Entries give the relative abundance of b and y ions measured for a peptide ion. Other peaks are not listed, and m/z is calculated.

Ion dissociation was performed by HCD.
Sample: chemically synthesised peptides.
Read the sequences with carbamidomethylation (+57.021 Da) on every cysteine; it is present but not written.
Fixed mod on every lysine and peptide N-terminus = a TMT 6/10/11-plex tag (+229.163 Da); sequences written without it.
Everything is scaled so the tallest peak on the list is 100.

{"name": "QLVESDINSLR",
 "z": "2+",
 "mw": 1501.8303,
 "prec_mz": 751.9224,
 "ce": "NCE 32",
 "ms2": [[1215.6418, 6, "b9"], [1145.6161, 25, "y10"], [1128.6099, 7, "b8"], [1032.5320, 16, "y9"], [1014.5669, 8, "b7"], [933.4636, 15, "y8"], [901.4828, 44, "b6"], [804.4210, 12, "y7"], [786.4559, 4, "b5"], [717.3890, 2, "y6"], [699.4238, 12, "b4"], [602.3621, 45, "y5"], [570.3813, 16, "b3"], [489.2780, 3, "y4"], [471.3128, 23, "b2"], [375.2350, 4, "y3"], [358.2288, 32, "b1"], [288.2030, 3, "y2"], [175.1190, 100, "y1"]]}

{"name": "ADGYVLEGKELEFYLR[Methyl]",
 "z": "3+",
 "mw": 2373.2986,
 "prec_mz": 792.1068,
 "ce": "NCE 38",
 "ms2": [[1639.9257, 3, "y11"], [1526.8416, 4, "y10"], [1397.7991, 4, "y9"], [1093.5929, 4, "b15^2+"], [1037.5565, 28, "y15^2+"], [1037.0509, 7, "b14^2+"], [1034.5356, 4, "b8"], [983.5197, 8, "y7"], [980.0431, 17, "y14^2+"], [977.5141, 18, "b7"], [955.5192, 16, "b13^2+"], [881.9850, 36, "b12^2+"], [870.0007, 3, "y12^2+"], [854.4771, 14, "y6"], [848.4716, 20, "b6"], [820.4665, 6, "y11^2+"], [817.4637, 7, "b11^2+"], [763.9244, 8, "y10^2+"], [760.9217, 23, "b10^2+"], [741.3930, 7, "y5"], [735.3875, 48, "b5"], [699.4031, 35, "y9^2+"], [696.4004, 9, "b9^2+"], [670.8924, 4, "y8^2+"], [636.3190, 47, "b4"], [612.3504, 26, "y4"], [473.2557, 15, "b3"], [465.2820, 6, "y3"], [416.2343, 100, "b2"], [302.2187, 10, "y2"], [301.2073, 27, "b1"], [189.1346, 98, "y1"]]}

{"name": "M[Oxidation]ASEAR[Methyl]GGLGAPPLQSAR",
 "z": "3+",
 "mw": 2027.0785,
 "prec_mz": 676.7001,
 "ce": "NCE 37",
 "ms2": [[1123.6218, 24, "y12"], [1066.6003, 10, "y11"], [1009.5789, 6, "y10"], [896.4948, 33, "y9"], [848.4561, 5, "b15^2+"], [839.4734, 9, "y8"], [826.4474, 48, "y17^2+"], [790.9288, 13, "y16^2+"], [784.4268, 6, "b14^2+"], [768.4363, 59, "y7"], [747.4128, 16, "y15^2+"], [735.3544, 6, "b5"], [682.8915, 100, "y14^2+"], [671.3835, 31, "y6"], [664.3173, 11, "b4"], [647.3729, 16, "y13^2+"], [630.8320, 37, "b11^2+"], [595.3135, 6, "b10^2+"], [562.3146, 3, "y12^2+"], [461.2467, 4, "y4"], [384.7218, 47, "y7^2+"], [377.2056, 5, "b1"], [336.1954, 7, "y6^2+"], [333.1881, 6, "y3"], [246.1561, 5, "y2"], [175.1190, 43, "y1"]]}

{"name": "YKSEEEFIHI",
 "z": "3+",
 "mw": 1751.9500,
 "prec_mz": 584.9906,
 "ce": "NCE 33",
 "ms2": [[1371.7196, 2, "b7"], [811.4349, 1, "b9^2+"], [742.9055, 65, "b8^2+"], [686.3635, 100, "b7^2+"], [612.8293, 46, "b6^2+"], [548.3080, 7, "b5^2+"], [483.7867, 3, "b4^2+"], [382.2449, 2, "y3"], [269.1608, 38, "y2"]]}

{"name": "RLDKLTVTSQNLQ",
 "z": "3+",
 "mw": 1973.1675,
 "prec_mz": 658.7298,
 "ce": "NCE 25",
 "ms2": [[914.5565, 48, "b12^2+"], [858.0144, 100, "b11^2+"], [800.9930, 33, "b10^2+"], [736.9637, 10, "b9^2+"], [693.4477, 5, "b8^2+"], [642.9238, 14, "b7^2+"], [593.3896, 5, "b6^2+"], [307.6948, 19, "b3^2+"], [260.1605, 14, "y2"], [147.0764, 14, "y1"]]}

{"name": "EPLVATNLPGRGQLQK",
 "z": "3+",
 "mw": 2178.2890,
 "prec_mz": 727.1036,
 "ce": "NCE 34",
 "ms2": [[1112.6737, 5, "y8"], [1067.6299, 6, "b8"], [954.5458, 8, "b7"], [911.0490, 82, "y15^2+"], [902.5176, 7, "b15^2+"], [862.5226, 5, "y14^2+"], [840.5028, 4, "b6"], [805.9806, 12, "y13^2+"], [802.4984, 10, "y5"], [781.9462, 2, "b13^2+"], [756.4464, 16, "y12^2+"], [745.4769, 2, "y4"], [739.4551, 10, "b5"], [720.9279, 10, "y11^2+"], [717.9169, 1, "b12^2+"], [689.4062, 7, "b11^2+"], [670.4040, 5, "y10^2+"], [668.4180, 17, "b4"], [617.4184, 6, "y3"], [613.3826, 6, "y9^2+"], [569.3496, 13, "b3"], [556.8405, 14, "y8^2+"], [504.3343, 9, "y2"], [456.2656, 4, "b2"], [376.2757, 17, "y1"], [359.2128, 100, "b1"]]}